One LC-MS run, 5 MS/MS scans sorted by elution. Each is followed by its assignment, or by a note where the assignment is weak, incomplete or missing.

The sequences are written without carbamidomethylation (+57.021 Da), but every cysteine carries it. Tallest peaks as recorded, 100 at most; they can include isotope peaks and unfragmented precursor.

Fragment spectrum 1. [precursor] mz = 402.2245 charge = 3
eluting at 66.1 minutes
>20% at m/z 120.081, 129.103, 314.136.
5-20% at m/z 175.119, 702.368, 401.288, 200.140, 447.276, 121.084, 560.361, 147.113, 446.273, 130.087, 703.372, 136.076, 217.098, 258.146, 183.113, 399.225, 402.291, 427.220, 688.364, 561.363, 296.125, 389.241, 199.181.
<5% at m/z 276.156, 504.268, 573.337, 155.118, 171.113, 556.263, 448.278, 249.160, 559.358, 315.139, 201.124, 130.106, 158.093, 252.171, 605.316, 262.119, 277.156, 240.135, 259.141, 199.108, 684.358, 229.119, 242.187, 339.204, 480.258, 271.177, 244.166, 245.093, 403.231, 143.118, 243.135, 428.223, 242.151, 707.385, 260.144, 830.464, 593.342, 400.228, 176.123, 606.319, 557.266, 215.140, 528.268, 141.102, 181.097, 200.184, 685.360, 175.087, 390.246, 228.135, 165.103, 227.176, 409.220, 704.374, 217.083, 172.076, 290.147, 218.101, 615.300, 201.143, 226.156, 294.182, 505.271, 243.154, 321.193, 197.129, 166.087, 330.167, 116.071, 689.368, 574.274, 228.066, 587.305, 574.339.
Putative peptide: FNLKPTDLEK
Estimated probability: 99%
PTMs: none; Formula: C55H89N13O17; Species: Fusobacterium nucleatum
Fragment ions:
120.08,imm F
121.08,imm F iso1
129.10,y1-H2O
130.09,y1-NH3
130.11,y1-H2O iso1
147.11,y1
245.09,b2-NH3
258.15,y2-H2O
262.12,b2
276.16,y2
296.13,int PTD-H2O
314.14,int PTD
315.14,int PTD iso1
330.17,int TDL
389.24,y3
390.25,y3 iso1
427.22,int PTDL
428.22,int PTDL iso1
504.27,y4
505.27,y4 iso1
556.26,int PTDLE
557.27,int PTDLE iso1
587.31,y5-H2O
605.32,y5
606.32,y5 iso1
684.36,y6-H2O
685.36,y6-H2O iso1
702.37,y6
703.37,y6 iso1
704.37,y6 iso2
830.46,y7

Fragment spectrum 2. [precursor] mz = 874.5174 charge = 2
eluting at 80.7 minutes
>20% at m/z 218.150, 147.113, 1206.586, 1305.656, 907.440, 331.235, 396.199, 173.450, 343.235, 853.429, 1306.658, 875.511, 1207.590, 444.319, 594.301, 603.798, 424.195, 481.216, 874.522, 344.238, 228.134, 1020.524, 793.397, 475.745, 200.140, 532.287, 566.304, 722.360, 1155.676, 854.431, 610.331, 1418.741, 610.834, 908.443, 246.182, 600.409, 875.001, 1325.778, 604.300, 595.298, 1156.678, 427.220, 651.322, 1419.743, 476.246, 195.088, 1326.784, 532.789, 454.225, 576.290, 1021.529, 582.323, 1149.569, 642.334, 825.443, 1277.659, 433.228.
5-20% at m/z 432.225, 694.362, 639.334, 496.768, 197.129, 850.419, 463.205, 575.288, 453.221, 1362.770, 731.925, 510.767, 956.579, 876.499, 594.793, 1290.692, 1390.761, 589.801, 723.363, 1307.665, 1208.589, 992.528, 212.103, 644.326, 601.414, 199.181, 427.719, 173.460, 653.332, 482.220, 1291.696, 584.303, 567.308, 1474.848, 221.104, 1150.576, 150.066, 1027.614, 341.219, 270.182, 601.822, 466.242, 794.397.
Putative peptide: RGTGGVNPNPLVGAVIVK
Estimated probability: 99%
PTMs: none; Formula: C77H134N24O22; Species: Fusobacterium nucleatum
Fragment ions:
147.11,y1
246.18,y2
427.22,b9++
427.72,b9++ iso1
475.75,b10++
476.25,b10++ iso1
532.29,b11++
532.79,b11++ iso1
601.82,b13-NH3++
610.33,b13++
610.83,b13++ iso1
642.33,b7
722.36,b8-NH3
723.36,b8-NH3 iso1
853.43,b9
854.43,b9 iso1
1290.69,b14
1291.70,b14 iso1
Probable second peptide in the scan: GATGHGLGAAGGIEGVIIAK [z=2] - y2 218.15, y3 331.24, b5 424.20, y4 444.32, b6 481.22, b7 594.30, y6 600.41, b8 651.32, b10 793.40, b11 850.42, b12 907.44, y10 956.58, b13 1020.52, y11 1027.61, b14 1149.57, y13 1155.68, b15 1206.59, b16 1305.66, y15 1325.78, b17 1418.74

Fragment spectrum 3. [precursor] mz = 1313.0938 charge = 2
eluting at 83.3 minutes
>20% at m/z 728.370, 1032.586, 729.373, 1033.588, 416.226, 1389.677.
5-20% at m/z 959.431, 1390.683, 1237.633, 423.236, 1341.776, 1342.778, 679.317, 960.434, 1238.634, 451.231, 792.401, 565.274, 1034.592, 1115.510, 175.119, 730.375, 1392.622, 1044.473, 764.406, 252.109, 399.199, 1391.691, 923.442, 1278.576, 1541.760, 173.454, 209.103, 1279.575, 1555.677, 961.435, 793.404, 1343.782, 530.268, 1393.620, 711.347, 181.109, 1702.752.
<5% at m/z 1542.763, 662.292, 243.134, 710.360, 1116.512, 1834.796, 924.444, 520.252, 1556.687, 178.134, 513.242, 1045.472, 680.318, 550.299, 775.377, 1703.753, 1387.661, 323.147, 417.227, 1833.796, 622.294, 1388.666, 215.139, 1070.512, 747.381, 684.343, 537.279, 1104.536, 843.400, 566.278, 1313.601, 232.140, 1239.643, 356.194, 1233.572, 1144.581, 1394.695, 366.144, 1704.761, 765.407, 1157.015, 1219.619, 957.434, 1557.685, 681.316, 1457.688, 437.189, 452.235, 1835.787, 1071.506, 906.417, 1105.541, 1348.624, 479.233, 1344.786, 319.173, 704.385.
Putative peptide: LEAHNGGLMFYNYASNDPTNPSGR
Estimated probability: 99%
PTMs: none; Formula: C113H165N33O38S; Species: Fusobacterium nucleatum
Fragment ions:
175.12,y1
181.11,int AH-CO
209.10,int AH
215.14,a2
232.14,y2
243.13,b2
252.11,int HN
319.17,y3
323.15,int AHN
399.20,y4-NH3
416.23,y4
417.23,y4 iso1
423.24,a4
451.23,b4
452.24,b4 iso1
513.24,y5-NH3
530.27,y5
537.28,a5
565.27,b5
566.28,b5 iso1
622.29,b6
662.29,b7-NH3
679.32,b7
680.32,b7 iso1
681.32,b7 iso2
710.36,y7-H2O
711.35,y7-NH3
728.37,y7
729.37,y7 iso1
730.38,y7 iso2
764.41,a8
765.41,a8 iso1
775.38,b8-NH3
792.40,b8
793.40,b8 iso1
843.40,y8
906.42,b9-NH3
923.44,b9
924.44,b9 iso1
957.43,y9
1044.47,y10
1045.47,y10 iso1
1070.51,b10
1115.51,y11
1116.51,y11 iso1
1233.57,b11
1278.58,y12
1279.58,y12 iso1
1392.62,y13
1393.62,y13 iso1
1555.68,y14
1556.69,y14 iso1
1557.69,y14 iso2
1702.75,y15
1703.75,y15 iso1
1704.76,y15 iso2
1833.80,y16
1834.80,y16 iso1
1835.79,y16 iso2

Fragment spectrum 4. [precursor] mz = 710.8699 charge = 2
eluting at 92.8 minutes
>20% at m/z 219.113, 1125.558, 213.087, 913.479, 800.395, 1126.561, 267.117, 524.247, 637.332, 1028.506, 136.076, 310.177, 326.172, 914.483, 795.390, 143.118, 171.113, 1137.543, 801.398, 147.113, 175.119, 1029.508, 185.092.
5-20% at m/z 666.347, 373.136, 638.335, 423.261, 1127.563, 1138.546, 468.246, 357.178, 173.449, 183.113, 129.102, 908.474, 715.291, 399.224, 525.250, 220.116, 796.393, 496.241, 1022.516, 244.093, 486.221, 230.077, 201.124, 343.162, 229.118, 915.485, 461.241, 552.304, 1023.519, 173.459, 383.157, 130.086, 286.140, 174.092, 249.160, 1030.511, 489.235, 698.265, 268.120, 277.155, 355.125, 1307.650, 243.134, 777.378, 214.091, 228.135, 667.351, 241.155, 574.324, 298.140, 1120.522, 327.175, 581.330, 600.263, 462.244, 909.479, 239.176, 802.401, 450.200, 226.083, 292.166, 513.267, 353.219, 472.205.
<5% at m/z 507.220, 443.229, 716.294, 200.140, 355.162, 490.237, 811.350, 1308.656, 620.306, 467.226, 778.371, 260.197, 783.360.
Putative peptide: LGIDNLENEIYK
Estimated probability: 50%
Other possibilities: IGIDNLENEIYK 50%
Fragment ions under the best match:
129.10,y1-H2O
130.09,y1-NH3
136.08,imm Y
143.12,a2
147.11,y1
171.11,b2
286.14,int GID
292.17,y2-H2O
310.18,y2
343.16,int IDN
355.13,int ENE-H2O
357.18,int NLE
373.14,int ENE
399.22,b4
423.26,y3
472.21,int DNLE
486.22,int LENE
496.24,b5-NH3
513.27,b5
552.30,y4
666.35,y5
667.35,y5 iso1
777.38,y6-H2O
795.39,y6
796.39,y6 iso1
908.47,y7
909.48,y7 iso1
1022.52,y8
1023.52,y8 iso1
1120.52,y9-NH3
1137.54,y9
1138.55,y9 iso1
1307.65,y11
1308.66,y11 iso1
Probable second peptide in the scan: YMPDLYLGYER [z=2] - y1 175.12, y3 467.23, y4 524.25, y5 637.33, y6 800.40, y7 913.48, y8 1028.51, y9 1125.56

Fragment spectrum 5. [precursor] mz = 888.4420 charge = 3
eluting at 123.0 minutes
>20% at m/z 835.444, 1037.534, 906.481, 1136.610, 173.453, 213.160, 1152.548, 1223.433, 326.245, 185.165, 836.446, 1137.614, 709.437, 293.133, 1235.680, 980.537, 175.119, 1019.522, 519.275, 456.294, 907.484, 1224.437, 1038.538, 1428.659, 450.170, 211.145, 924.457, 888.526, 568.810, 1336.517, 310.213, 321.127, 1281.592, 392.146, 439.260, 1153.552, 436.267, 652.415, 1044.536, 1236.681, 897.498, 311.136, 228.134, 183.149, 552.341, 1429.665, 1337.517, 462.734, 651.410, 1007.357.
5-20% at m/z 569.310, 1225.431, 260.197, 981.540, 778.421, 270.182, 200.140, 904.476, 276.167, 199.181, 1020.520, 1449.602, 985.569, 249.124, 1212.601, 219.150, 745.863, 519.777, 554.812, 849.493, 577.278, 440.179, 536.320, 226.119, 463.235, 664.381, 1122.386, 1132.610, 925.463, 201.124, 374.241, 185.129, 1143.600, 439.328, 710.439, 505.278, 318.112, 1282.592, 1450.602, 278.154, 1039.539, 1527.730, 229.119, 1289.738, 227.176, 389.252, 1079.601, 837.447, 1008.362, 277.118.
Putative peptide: KGIHPEFDLVVFEDMAGNQFLTR
Estimated probability: 90%
PTMs: none; Formula: C121H183N31O35S; Species: Fusobacterium nucleatum
Fragment ions:
175.12,y1
276.17,y2
318.11,int DMA
389.25,y3
392.15,int EFD
436.27,b4
462.73,b8++
463.24,b8++ iso1
519.28,b9++
519.78,b9++ iso1
536.32,y4
568.81,b10++
569.31,b10++ iso1
664.38,y5
778.42,y6
835.44,y7
836.45,y7 iso1
837.45,y7 iso2
906.48,y8
907.48,y8 iso1
924.46,b8
925.46,b8 iso1
1037.53,b9
1038.54,b9 iso1
1039.54,b9 iso2
1136.61,b10
1137.61,b10 iso1
1152.55,y10
1153.55,y10 iso1
1235.68,b11
1236.68,b11 iso1
1281.59,y11
1282.59,y11 iso1
1428.66,y12
1429.67,y12 iso1
1527.73,y13
Probable second peptide in the scan: VLLLITDMCSMYCR [z=2] - b2 213.16, b3 326.25, b4 439.33, y7 1007.36, y8 1122.39, y9 1223.43, y10 1336.52, y11 1449.60

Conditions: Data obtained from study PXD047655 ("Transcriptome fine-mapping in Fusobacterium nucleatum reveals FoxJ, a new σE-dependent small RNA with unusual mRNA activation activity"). The sample was prepared from Fusobacterium nucleatum subsp. nucleatum ATCC 23726. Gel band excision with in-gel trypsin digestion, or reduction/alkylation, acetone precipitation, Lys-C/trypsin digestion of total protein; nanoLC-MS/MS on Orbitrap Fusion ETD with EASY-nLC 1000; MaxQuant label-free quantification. Sample conditions: strain: ATCC 23726; material: cells; genome: NZ_CP028109.1. Proteins were digested with trypsin. Acquired on Orbitrap Fusion with HCD.